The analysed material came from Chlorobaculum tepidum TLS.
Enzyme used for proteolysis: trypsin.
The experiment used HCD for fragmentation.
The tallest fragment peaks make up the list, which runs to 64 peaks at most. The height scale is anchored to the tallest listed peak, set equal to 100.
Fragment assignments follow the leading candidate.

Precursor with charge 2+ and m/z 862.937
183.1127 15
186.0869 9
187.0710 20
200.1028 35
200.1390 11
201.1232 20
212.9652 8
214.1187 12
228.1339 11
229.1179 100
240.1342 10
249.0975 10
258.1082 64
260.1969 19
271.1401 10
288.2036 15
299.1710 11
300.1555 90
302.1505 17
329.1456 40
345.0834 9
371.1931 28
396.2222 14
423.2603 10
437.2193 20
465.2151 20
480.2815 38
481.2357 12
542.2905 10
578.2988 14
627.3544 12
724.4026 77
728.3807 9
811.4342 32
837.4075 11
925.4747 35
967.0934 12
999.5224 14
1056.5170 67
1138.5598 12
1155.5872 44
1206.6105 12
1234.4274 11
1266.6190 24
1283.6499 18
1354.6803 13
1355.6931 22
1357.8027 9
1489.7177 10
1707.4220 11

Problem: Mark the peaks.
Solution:
| m/z | ion |
|---|---|
| 260.1969 | y2 |
| 423.2603 | y3 |
| 480.2815 | y4 |
| 627.3544 | y5 |
| 724.4026 | y6 |
| 811.4342 | y7 |
| 925.4747 | y8 |
| 1056.5170 | y9 |
| 1155.5872 | y10 |
| 578.2988 | y10^2 |
| 1283.6499 | y11 |
| 1354.6803 | y12 |
| 229.1179 | b2 |
| 300.1555 | b3 |
| 371.1931 | b4 |
| 1138.5598 | y10-NH3 |
| 1266.6190 | y11-NH3 |
| 201.1232 | a2 |
| 187.0710 | int DA |
| 200.1028 | int AQ |
| 200.1390 | int QV-CO |
| 214.1187 | int AAA |
| 228.1339 | int QV |
| 258.1082 | int DAA |
| 271.1401 | int AAQ |
| 299.1710 | int AQV |
| 302.1505 | int PFG |
| 329.1456 | int DAAA |
| 465.2151 | int PFGY |
| 1355.6931 | y12+i |

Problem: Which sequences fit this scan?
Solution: IDAAAQVMNSPFGYLK (confidence 99%)

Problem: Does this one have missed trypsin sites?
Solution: Count: 0.

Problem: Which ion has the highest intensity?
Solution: mz=229.1179; ion=b2; description=the first 2 residues (ID), charge 1+

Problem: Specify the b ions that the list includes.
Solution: b2, b3 and b4.

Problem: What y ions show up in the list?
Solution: y2, y3, y4, y5, y6, y7, y8, y9, y10, y11 and y12.